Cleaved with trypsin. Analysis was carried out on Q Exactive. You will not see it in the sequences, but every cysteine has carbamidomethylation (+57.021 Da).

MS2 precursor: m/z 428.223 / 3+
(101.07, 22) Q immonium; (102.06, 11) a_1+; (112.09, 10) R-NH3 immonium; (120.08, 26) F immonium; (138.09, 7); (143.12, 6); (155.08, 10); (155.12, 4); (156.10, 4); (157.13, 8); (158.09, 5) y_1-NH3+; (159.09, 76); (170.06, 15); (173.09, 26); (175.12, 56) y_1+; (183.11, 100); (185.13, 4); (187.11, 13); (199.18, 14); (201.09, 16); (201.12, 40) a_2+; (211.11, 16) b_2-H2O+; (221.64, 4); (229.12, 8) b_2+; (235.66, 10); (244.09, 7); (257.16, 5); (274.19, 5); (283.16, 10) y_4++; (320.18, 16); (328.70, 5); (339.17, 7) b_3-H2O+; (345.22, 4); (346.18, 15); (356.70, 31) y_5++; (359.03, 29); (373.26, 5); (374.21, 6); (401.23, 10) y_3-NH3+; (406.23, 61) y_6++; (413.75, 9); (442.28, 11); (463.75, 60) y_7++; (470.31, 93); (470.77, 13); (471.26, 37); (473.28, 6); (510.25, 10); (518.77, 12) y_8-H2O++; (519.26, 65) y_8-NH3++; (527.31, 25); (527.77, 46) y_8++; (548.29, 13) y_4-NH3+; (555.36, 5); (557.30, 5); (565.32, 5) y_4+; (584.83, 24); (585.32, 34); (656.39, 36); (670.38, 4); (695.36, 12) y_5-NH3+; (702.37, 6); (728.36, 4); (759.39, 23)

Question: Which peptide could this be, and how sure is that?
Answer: EVQDVFFSRR
Est. probability: 99%

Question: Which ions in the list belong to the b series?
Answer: b2.

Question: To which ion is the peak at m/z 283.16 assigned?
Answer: m/z 283.16 is assigned as y_4++, that is, the last 4 residues (FSRR), charge 2+.

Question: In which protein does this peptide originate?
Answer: ATPase involved in DNA repair (FRAAL0957, Q0RS42), residues 287 to 296.

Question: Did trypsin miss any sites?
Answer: Missed cleavage count: 1; located after R9.